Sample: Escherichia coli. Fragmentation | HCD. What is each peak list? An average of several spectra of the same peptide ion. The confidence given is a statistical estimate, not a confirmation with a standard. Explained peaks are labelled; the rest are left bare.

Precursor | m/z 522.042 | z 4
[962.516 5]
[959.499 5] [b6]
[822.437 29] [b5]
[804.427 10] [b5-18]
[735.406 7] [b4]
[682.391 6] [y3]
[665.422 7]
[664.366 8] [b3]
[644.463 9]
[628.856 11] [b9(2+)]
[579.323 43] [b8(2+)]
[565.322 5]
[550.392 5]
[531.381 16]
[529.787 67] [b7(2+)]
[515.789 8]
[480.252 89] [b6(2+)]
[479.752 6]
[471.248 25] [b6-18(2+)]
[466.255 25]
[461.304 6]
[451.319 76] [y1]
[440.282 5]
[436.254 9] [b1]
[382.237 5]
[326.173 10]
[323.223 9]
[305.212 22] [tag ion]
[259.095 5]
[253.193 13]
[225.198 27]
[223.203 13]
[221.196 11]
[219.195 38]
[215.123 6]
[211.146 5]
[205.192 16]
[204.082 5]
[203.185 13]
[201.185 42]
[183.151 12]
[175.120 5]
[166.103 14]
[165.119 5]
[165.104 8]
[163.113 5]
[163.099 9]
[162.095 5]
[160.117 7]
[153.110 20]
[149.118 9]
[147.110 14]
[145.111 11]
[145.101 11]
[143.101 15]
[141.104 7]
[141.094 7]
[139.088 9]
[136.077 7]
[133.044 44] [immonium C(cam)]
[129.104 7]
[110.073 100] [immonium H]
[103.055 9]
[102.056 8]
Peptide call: (itraq8)-MLDASHVVVFC(cam)AK(itraq8)
Reliability: 0.99
Mods: an iTRAQ 8-plex tag on the N-terminus, carbamidomethylation on C11 and an iTRAQ 8-plex tag on K13
Molecular formula: C79[13C]14H153N23[15N]2O24S2
Calculated mass: 2084.1372 Da
Intensity explained: 51%
Cleavages seen: 10 of 12
From protein: Oxygen-insensitive NAD(P)H nitroreductase (nfsB, P38489)
Protein positions: 75-87
Protein's organism: Escherichia coli
Stretches of unproven order: L2-D3, C11-A12